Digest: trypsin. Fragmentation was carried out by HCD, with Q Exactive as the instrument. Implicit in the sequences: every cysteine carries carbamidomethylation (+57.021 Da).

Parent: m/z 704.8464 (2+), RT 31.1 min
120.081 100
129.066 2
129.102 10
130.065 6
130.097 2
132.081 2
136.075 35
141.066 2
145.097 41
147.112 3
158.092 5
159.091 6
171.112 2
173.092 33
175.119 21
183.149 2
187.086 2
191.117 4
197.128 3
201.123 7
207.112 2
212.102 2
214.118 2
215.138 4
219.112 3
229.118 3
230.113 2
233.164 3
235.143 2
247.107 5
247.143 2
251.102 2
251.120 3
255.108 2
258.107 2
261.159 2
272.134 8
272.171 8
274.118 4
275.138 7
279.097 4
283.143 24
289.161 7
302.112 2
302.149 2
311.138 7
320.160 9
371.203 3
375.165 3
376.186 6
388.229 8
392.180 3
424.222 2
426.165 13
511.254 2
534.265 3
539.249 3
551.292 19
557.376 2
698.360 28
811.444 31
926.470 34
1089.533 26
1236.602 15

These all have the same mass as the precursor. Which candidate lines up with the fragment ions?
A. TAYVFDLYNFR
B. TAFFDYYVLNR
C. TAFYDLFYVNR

Best fit: C
b and y ions matched: 3 for A, 6 for B and 11 for C.

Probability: 99%
Annotated peaks: 120.081: imm. F, 136.075: imm. Y, 145.097: a2, 158.092: y1-17, 173.092: b2, 175.119: y1, 191.117: int(AF-28), 201.123: int(DL-28), 214.118: int(VN), 219.112: int(AF), 229.118: int(DL), 233.164: int(LF-28), 251.102: int(YD-28), 261.159: int(LF), 272.134: y2-17, 279.097: int(YD), 283.143: int(FY-28), 289.161: y2, 302.149: b3-18, 311.138: int(FY), 320.160: b3, 371.203: y3-17, 376.186: int(DLF), 388.229: y3, 392.180: int(YDL), 424.222: int(LFY), 426.165: int(FYD), 534.265: y4-17, 539.249: int(FYDL), 551.292: y4, 698.360: y5, 811.444: y6, 926.470: y7, 1089.533: y8, 1236.602: y9